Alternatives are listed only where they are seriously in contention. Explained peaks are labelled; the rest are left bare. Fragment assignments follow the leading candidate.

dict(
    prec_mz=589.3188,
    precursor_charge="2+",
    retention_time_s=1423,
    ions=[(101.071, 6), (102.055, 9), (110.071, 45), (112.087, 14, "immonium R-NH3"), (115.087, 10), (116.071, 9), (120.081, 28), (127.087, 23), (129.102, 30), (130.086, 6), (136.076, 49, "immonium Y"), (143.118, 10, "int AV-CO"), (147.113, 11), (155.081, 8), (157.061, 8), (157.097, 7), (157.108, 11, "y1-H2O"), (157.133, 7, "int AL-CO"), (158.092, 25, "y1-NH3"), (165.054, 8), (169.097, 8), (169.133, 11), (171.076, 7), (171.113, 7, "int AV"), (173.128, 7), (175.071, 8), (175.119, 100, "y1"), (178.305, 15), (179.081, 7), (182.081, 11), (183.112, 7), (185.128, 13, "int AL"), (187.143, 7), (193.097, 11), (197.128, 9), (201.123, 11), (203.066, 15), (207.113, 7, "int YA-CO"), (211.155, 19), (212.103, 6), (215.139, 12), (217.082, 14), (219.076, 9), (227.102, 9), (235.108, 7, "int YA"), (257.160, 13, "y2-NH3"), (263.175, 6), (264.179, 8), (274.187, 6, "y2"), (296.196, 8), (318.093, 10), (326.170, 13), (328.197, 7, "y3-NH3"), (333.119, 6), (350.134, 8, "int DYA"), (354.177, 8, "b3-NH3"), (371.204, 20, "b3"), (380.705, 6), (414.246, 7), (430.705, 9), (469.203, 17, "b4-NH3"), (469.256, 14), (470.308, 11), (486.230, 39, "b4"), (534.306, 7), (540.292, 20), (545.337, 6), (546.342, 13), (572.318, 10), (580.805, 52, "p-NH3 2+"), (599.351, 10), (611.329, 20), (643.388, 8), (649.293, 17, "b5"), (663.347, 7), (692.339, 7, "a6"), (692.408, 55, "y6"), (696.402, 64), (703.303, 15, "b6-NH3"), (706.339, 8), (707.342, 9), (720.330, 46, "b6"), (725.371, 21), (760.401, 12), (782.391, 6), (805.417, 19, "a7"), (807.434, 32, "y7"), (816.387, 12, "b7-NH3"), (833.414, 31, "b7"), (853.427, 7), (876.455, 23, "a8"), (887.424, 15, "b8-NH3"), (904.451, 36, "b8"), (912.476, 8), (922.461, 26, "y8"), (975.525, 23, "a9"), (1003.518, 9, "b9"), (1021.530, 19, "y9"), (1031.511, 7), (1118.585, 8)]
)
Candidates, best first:
#1 RVDDYALAVR | 99%
Modifications: none; Chemical formula: C51H84N16O16; Calculated monoisotopic mass: 1176.6251 Da; Precursor error: -1.8 ppm; Cleavages seen: 9 of 9; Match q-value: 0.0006; Source protein: Cytochrome c oxidase subunit 5A, mitochondrial (O3P69_002780, A0AAW0UPW0); Residues: 123-132; Precursor neutral mass: 1176.623 Da
Likely also present: SDDTPEVLM[+15.9949]R (2+), giving b2 (203.07), b3 (318.09), y4 (534.31), y5 (663.35), y6 (760.40)

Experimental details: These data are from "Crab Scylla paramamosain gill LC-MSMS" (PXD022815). The material is from Scylla paramamosain. enzyme=trypsin. Mass spectrometer Orbitrap Fusion Lumos, fragmentation HCD.